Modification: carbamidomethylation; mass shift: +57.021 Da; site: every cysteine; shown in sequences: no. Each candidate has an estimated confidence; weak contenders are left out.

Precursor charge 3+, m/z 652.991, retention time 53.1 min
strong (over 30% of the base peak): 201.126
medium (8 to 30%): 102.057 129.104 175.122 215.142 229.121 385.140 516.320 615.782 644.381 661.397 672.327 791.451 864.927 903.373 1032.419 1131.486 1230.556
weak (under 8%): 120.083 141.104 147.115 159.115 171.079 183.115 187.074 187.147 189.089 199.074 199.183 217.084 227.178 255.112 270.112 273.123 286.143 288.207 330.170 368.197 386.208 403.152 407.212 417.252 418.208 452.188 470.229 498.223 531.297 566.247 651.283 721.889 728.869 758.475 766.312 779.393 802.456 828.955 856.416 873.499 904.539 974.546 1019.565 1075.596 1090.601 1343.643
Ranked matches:
- DLGNTLIVVEHDEDTMR (confident, 99%)
Modified residues: none
Explained intensity: 57%
Cleavages seen: 13 of 16
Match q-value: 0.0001
Order taken from the database: D1-L2, E13-D14, T15-M16
Explained peaks: 102.06 -> immonium E, 175.12 -> y1, 187.15 -> int. TL-CO, 199.18 -> int. LI-CO, 201.13 -> a2, 215.14 -> int. TL, 227.18 -> int. LI, 229.12 -> b2, 255.11 -> int. GNT-H2O, 273.12 -> int. GNT, 286.14 -> b3, 386.21 -> int. LGNT, 407.21 -> y3, 452.19 -> y7++, 566.25 -> y9++, 615.78 -> y10++, 651.28 -> y5, 672.33 -> y11++, 728.87 -> y12++, 766.31 -> y6, 779.39 -> y13++, 856.42 -> y15-NH3++, 864.93 -> y15++, 903.37 -> y7, 1032.42 -> y8, 1131.49 -> y9, 1230.56 -> y10, 1343.64 -> y11
Likely also present: ESADLFQVEIR [z=2] - 217.08 -> b2, 288.21 -> y2, 403.15 -> b4, 417.25 -> y3, 516.32 -> y4, 644.38 -> y5, 791.45 -> y6, 904.54 -> y7, 1019.57 -> y8, 1090.60 -> y9

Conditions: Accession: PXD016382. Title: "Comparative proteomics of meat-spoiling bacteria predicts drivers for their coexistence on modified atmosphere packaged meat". Sample conditions: material: bacterial cells; medium: meat simulation medium; time: exponential growth phase. Protease for the digest: trypsin. Instrument used: Q Exactive HF-X. Fragmentation used: HCD.